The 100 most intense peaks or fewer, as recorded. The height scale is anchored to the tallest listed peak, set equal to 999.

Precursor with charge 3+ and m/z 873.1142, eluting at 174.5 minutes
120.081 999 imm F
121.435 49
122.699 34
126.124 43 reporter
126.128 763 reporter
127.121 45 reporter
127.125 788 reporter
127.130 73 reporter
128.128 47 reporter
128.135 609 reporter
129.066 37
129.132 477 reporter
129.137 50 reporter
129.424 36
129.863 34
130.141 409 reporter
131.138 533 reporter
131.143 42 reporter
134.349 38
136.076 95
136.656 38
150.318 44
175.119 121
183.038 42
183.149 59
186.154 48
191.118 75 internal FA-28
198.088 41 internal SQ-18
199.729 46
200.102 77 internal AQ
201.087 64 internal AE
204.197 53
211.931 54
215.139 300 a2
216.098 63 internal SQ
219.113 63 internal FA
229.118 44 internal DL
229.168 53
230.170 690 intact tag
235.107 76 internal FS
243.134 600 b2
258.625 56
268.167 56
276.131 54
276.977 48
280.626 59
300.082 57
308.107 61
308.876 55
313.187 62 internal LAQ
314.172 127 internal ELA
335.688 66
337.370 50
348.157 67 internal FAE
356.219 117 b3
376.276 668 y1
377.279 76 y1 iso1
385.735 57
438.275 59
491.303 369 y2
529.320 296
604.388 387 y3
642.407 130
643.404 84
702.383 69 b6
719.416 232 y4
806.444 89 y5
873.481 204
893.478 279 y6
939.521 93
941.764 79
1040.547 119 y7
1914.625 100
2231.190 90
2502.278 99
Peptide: LELAQFAELEAFSQFSSDLDK[TMT6plex], 0.99
Mods: a TMT 6/10/11-plex tag on K21; Molecular formula: C116[13C]4H182N25[15N]O39; Mass error: +1.7 ppm; Measured neutral mass: 2616.321 Da; Residues the ladder does not order: L1-E2, A4-F6, A7-Q14

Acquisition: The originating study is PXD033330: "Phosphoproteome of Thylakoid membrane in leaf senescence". Taxonomy: Arabidopsis thaliana. The study asks how the thylakoid kinase STN7 affects leaf senescence in Arabidopsis. Thylakoid membrane proteomes and phosphoproteomes from wild type and stn7 mutant leaves across senescence were compared using 6-plex TMT labelling, with all conditions mixed in each run. Experimental condition: material: leaf thylakoid membrane; extract: phosphopeptides (Fe3+-NTA IMAC enrichment); fraction: 03. The peptides come from proteins digested with trypsin. Data were collected on Q Exactive.